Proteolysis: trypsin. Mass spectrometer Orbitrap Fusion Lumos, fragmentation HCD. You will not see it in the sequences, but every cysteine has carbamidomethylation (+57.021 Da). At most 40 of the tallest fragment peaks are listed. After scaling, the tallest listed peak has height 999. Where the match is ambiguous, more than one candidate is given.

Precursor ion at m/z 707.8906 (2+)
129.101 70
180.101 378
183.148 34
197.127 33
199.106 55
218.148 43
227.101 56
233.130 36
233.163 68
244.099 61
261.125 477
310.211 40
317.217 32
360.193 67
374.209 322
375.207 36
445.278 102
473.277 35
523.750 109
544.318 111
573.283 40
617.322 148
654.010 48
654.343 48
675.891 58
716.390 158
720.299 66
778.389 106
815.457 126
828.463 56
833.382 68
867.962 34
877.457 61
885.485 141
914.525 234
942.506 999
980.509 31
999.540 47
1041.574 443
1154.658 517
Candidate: IM[+15.9949]LVGGGNIGAGLAR, 0.99
PTMs: oxidation on M2
Elemental formula: C60H107N19O18S
Monoisotopic mass: 1413.7762 Da
Mass error: -6.8 ppm
Explained intensity: 61%
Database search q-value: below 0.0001
Order not shown by the fragments: I1-M2, G7-I9, G10-R15
Matched peaks: 197.13 b2-CH4SO | 233.13 a2 | 261.13 b2 | 310.21 b3-CH4SO | 360.19 internal M[+15.9949]LV | 374.21 b3 | 445.28 a4 | 473.28 b4 | 544.32 y6 | 675.89 precursor-CH4SO^2+ | 828.46 y9 | 885.49 y10 | 942.51 y11 | 1041.57 y12 | 1154.66 y13